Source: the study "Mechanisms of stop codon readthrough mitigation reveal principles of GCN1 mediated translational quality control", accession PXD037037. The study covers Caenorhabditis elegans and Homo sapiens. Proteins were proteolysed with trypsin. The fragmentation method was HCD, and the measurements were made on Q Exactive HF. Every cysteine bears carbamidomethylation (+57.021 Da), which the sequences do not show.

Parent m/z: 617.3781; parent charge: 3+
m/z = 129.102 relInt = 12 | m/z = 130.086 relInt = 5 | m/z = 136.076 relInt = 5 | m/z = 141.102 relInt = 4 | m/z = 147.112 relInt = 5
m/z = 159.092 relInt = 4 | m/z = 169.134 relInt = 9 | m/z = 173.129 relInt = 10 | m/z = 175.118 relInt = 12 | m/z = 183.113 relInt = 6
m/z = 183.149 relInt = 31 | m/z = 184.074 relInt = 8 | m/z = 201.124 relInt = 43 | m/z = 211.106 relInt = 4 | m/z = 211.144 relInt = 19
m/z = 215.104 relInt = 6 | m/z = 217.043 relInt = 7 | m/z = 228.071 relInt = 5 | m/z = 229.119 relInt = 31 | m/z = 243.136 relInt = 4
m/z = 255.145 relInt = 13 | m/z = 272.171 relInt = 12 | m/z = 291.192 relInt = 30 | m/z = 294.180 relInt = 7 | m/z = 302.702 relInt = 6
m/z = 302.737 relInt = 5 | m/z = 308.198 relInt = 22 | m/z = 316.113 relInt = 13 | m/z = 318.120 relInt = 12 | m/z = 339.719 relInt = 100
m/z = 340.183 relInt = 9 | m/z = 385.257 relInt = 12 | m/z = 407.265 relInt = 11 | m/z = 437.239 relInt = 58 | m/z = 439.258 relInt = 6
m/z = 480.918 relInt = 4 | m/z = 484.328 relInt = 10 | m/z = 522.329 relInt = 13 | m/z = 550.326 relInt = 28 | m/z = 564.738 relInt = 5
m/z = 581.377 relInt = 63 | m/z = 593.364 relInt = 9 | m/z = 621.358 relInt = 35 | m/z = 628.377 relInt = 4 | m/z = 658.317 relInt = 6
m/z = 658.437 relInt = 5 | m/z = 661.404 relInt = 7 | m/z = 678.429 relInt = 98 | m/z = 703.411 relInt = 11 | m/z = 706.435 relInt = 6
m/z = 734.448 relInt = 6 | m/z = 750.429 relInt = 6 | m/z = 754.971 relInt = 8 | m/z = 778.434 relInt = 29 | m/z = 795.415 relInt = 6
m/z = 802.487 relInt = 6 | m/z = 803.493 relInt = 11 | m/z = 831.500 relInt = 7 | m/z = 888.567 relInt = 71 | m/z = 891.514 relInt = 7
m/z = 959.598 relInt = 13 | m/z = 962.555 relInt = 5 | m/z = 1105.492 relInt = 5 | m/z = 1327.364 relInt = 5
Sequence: EVLPPLELAPLPPVLPR
Probability: 0.99
Modifications: none
Elemental formula: C89H148N20O22
Precursor mass error: +2.6 ppm
Matched intensity: 77%
Bond coverage: 12 of 16
Source protein: MICOS complex subunit MIC60-1 (immt-1, Q22505)
Neutral mass: 1849.112 Da
Ions assigned: 175.118: y1; 272.171: y2; 385.257: y3; 484.328: y4; 581.377: y5; 291.192: y5^2; 678.429: y6; 339.719: y6^2; 888.567: y8; 959.598: y9; 706.435: y13^2; 754.971: y14^2; 229.119: b2; 439.258: b4; 778.434: b7; 891.514: b8; 962.555: b9; 255.145: y2-NH3; 661.404: y6-NH3; 211.106: b2-H2O; 201.124: a2; 183.149: internal LP-CO; 211.144: internal LP; 243.136: internal LE; 294.180: internal PPV; 308.198: internal LPP; 407.265: internal VLPP; 437.239: internal PPLE; 550.326: internal PPLEL; 621.358: internal PPLELA